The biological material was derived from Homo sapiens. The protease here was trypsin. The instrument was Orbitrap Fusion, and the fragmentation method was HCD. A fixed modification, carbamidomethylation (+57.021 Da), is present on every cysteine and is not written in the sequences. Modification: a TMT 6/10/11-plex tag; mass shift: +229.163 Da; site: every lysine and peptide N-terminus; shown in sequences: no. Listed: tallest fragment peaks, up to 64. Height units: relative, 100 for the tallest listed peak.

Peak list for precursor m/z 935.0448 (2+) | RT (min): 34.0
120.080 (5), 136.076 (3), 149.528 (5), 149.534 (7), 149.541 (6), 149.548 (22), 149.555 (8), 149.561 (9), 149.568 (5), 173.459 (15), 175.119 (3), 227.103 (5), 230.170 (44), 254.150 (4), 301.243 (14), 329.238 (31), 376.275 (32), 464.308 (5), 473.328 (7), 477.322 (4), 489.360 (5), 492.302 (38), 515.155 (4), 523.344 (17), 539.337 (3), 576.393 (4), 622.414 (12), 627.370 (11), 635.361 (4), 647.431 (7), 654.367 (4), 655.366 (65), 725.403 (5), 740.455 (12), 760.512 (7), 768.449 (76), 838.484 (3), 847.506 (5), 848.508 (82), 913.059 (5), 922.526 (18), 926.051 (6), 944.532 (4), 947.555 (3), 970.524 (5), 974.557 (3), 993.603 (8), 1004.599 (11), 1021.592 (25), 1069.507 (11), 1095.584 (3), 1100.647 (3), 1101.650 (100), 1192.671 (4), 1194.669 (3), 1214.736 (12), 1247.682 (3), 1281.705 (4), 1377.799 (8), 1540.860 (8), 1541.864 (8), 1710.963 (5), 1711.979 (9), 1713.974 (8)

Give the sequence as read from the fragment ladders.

For precursor m/z 935.0448 and charge 2+: neutral mass 1868.075 Da.

We read the y series from the C-terminus, starting from water plus a proton (19.018):
y1 376.275: +357.257 = K(+229.16)
y2 523.344: +147.069 = F
y3 622.414: +99.070 = V
y5 848.508: +226.094 = a gap consistent with E + P
y? 1004.599: +156.091 = a gap consistent with R, or G + V
y? 1101.650: +97.051 = P
y? 1214.736: +113.086 = L/I
y? 1377.799: +163.063 = Y
y? 1540.860: +163.061 = Y
Last y ion to whole peptide (MH+): 328.22 = V with the terminal +229.16

b ions in order from the N-terminus, measured from a proton (1.007):
b1 329.238: +328.231 = V with the terminal +229.16
b2 492.302: +163.064 = Y
b3 655.366: +163.064 = Y
b4 768.449: +113.083 = L/I
b6 922.526: +154.077 = a gap consistent with G + P
b7 1021.592: +99.066 = V
b9 1247.682: +226.090 = a gap consistent with E + P
Gap from the last b ion to MH+ - H2O: 603.39 = an unresolved gap

Joining the ladders at b 922.526 and y 1004.599: 57.04 = G

The steps fix VYYLPGV<226.090>VFK, where a mass stands for residues that they leave open. I and L are not distinguished.

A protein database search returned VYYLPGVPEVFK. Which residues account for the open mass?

PE weighs 226.095, for the gap of 226.090.
The whole peptide comes to 1868.085 Da, against 1868.075 measured.

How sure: 0.90
Fragment annotation:
mz,ion
120.080,immonium F
136.076,immonium Y
227.103,internal PE
230.170,whole tag
254.150,internal PGV
301.243,a1
329.238,b1
376.275,y1
464.308,a2
492.302,b2
523.344,y2
622.414,y3
627.370,a3
655.366,b3
740.455,a4
768.449,b4
848.508,y5
922.526,b6
926.051,precursor-H2O 2+
993.603,a7
1004.599,y7
1021.592,b7
1101.650,y8
1214.736,y9
1247.682,b9
1377.799,y10
1540.860,y11
1541.864,y11 M+1